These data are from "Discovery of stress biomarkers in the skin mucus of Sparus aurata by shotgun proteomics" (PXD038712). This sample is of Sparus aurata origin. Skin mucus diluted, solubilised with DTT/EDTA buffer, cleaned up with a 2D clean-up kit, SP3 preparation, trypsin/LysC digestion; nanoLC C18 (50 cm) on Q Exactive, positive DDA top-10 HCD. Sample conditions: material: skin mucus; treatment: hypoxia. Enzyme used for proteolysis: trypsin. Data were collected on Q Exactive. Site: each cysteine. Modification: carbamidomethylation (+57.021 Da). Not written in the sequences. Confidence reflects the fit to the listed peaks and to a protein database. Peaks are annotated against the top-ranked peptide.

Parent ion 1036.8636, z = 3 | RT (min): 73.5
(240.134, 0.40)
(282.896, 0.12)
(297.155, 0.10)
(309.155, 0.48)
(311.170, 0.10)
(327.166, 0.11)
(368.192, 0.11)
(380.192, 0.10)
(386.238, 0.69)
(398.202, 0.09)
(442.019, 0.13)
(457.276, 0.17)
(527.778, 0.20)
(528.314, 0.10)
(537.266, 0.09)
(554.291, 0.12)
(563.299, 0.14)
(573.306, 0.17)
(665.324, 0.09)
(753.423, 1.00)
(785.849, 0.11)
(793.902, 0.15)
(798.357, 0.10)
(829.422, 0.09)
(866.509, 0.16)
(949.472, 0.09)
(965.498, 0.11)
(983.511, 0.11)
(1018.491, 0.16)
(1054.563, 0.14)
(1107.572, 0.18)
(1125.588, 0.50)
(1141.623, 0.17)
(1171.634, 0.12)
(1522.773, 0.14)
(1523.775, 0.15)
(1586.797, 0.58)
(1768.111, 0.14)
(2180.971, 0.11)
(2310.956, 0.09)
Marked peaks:
386.238  y4
457.276  y5 +A
528.314  y6 +A
753.423  y8 +PQ
866.509  y9 +L
1141.623  y12 +SST
1586.797  y17
793.902  y17 2+
829.422  y18 2+ +A
327.166  b3 +QPT
554.291  b5 +VQ
983.511  b9
1125.588  b11 +AA
1522.773  b16
309.155  b3-H2O
537.266  b5-NH3
665.324  b6-NH3
965.498  b9-H2O
1107.572  b11-H2O
240.134  AAP internal
297.155  PQA internal
311.170  AAPA internal
368.192  PQAA internal
398.202  PAASA internal
1523.775  b16 M+1
Top candidate: QPTVQQSTLAAPAASAPSSSSSSTLPQAAPAAK
Probability: 0.90
Other contenders: none
Modifications: none; Elemental formula: C131H218N38O49; Calculated monoisotopic mass: 3107.5735 Da; Error: -1.5 ppm; Bonds covered: 12 of 32; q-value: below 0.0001; Protein match: Rho GTPase activating protein 4 (ARHGAP4, A0A671UBH8); Position in protein: 891-923; Observed mass: 3107.569 Da; Order taken from the database: Q1-T3, V4-Q5, Q6-L9, P12-S15, P17-S21, S22-T24, P26-Q27, P30-K33